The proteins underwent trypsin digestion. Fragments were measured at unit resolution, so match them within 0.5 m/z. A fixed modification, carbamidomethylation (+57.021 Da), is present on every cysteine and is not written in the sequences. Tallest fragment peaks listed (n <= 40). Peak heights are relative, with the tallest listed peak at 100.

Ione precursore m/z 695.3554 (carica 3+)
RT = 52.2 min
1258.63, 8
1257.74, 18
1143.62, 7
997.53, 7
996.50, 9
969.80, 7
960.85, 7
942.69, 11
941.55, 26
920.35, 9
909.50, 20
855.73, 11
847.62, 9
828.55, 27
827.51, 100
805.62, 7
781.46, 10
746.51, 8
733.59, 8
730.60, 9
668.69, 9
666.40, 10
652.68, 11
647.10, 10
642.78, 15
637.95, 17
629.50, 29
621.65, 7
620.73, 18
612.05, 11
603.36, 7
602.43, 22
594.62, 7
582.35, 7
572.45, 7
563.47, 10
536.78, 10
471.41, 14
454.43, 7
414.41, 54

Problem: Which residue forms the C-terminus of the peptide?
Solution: Lysine, i.e. K.

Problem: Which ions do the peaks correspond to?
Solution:
- y6, 602.43
- y7, 730.60
- y8, 827.51
- y8²⁺, 414.41
- y9, 941.55
- y9²⁺, 471.41
- y12²⁺, 652.68
- y15²⁺, 847.62
- b5, 666.40
- b6, 781.46
- b7, 909.50
- b8, 996.50
- b9, 1143.62
- b9²⁺, 572.45
- b10, 1257.74
- b10²⁺, 629.50
- b15²⁺, 855.73
- b9-H2O²⁺, 563.47
- y6 iso1, 603.36
- y8 iso1, 828.55
- y9 iso1, 942.69
- b8 iso1, 997.53
- b10 iso1, 1258.63

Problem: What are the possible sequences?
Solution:
1) KVYQFDQSFNPQGAVEVK: secure, 99%

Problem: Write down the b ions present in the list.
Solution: b5, b6, b7, b8, b9, b10 and b15.

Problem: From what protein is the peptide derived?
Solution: Leucine-rich repeat-containing protein 7 (Lrrc7, Q80TE7, Mus musculus), residues 1026 to 1043 (shared; other genes: 5).